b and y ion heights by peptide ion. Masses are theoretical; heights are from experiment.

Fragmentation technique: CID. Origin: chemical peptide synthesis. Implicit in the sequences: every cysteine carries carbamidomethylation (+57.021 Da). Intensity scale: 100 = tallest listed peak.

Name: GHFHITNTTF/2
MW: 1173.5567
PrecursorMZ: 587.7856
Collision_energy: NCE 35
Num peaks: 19
195.09 4 b2
267.13 13 y2
342.16 2 b3
368.18 5 y3
404.20 3 b7^2+
454.72 14 b8^2+
479.21 7 b4
482.22 7 y4
490.75 12 y8^2+
505.25 100 b9^2+
559.27 5 y9^2+
592.30 2 b5
693.35 8 b6
696.36 2 y6
807.39 12 b7
833.42 1 y7
908.44 16 b8
980.48 5 y8
1009.48 6 b9

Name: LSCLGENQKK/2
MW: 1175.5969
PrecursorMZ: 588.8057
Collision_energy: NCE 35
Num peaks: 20
201.12 4 b2
275.21 4 y2
361.15 19 b3
403.27 3 y3
408.73 2 y7^2+
474.24 7 b4
488.75 98 y8^2+
515.75 3 b9^2+
517.31 23 y4
531.26 7 b5
532.26 87 y9^2+
646.35 13 y5
660.30 5 b6
703.37 100 y6
774.35 3 b7
816.46 42 y7
902.40 8 b8
976.49 21 y8
1030.50 16 b9
1063.52 3 y9

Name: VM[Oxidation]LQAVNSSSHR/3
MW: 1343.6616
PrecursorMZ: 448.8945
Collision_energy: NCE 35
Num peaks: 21
175.12 2 y1
243.62 1 y4^2+
247.11 13 b2
287.14 4 y5^2+
312.18 2 y2
344.16 8 y6^2+
360.20 3 b3
393.70 2 y7^2+
399.21 7 y3
429.21 8 y8^2+
486.24 9 y4
488.25 4 b4
493.24 7 y9^2+
549.79 100 y10^2+
559.29 19 b5
573.27 12 y5
623.30 23 y11^2+
658.36 6 b6
687.32 17 y6
772.40 1 b7
857.42 2 y8